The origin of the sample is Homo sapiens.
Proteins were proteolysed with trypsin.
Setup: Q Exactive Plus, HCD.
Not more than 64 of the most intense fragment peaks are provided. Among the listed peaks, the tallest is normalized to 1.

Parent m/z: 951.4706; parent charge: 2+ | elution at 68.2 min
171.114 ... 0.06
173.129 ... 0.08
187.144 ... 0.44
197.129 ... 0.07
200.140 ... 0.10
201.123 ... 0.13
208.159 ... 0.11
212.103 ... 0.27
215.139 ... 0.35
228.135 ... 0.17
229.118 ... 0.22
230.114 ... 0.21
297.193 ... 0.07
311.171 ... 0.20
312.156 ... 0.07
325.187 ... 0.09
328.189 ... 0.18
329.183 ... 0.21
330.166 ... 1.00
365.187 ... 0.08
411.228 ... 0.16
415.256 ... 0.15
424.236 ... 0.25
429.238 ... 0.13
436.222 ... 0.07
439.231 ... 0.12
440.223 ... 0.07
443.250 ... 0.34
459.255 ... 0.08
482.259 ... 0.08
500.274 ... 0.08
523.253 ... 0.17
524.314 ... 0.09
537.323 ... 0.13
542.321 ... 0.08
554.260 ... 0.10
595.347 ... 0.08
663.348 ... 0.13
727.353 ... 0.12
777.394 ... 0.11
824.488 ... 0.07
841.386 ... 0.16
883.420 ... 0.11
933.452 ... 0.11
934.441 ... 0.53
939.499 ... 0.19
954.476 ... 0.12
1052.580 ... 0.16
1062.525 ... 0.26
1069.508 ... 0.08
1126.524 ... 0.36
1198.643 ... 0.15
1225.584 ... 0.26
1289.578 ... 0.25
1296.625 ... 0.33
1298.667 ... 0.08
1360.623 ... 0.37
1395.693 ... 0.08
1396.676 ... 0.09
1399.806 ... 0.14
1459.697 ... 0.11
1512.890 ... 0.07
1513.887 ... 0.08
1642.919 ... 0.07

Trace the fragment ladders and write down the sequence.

Precursor at m/z 951.4706 and 2+, hence neutral mass 1900.927 Da.

y series | from C-terminus | start H2O + H+ (19.018):
y? 365.187: +346.169 = a gap (residues unknown)
y? 436.222: +71.035 = A
y? 523.253: +87.031 = S
y? 727.353: +204.100 = a gap that could be F + G
y? 841.386: +114.033 = N
y? 954.476: +113.090 = L/I
y? 1069.508: +115.032 = D
y? 1126.524: +57.016 = G
y? 1289.578: +163.054 = Y
y? 1360.623: +71.045 = A
y? 1459.697: +99.074 = V
Difference between MH+ and the last y ion: 442.24 = a gap (residues unknown)

Here is the b series, read from the N-terminus and starting from a proton (1.007):
b2 215.139: +214.132 = a gap that could be L/I + T
b3 330.166: +115.027 = D
b4 443.250: +113.084 = L/I
b5 542.321: +99.071 = V

These steps get as far as <gap 214.132>DLVAYGDLN<gap 204.100>SA<gap 346.169>, leaving the gaps open. I and L are not distinguished.

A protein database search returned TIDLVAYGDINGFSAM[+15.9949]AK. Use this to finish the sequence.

The gap of 214.132 is TI, calculated 214.132.
The gap of 204.100 is GF, calculated 204.090.
The gap of 346.169 is M[+15.9949]AK, calculated 346.167.
The whole peptide comes to 1900.924 Da, against 1900.927 measured.

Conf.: 0.99
Peak identities: 330.166 b3, 187.144 a2, 1360.623 y13, 1126.524 y11, 215.139 b2, 443.250 b4, 1296.625 y13-CH4SO, 1225.584 y12-CH4SO, 1062.525 y11-CH4SO, 1289.578 y12, 229.118 ID internal, 328.189 DLV internal, 523.253 y5, 228.135 IN internal, 841.386 y8, 415.256 a4, 201.123 y2-NH3, 663.348 y7-CH4SO, 727.353 y7, 954.476 y9, 1459.697 y14, 777.394 y8-CH4SO, 200.140 y2-H2O, 524.314 b5-H2O, 595.347 b6-H2O, 459.255 y5-CH4SO, 542.321 b5, 1069.508 y10, 1395.693 y14-CH4SO, 365.187 y3, 436.222 y4, 197.129 b2-H2O, 312.156 b3-H2O, 171.114 VA internal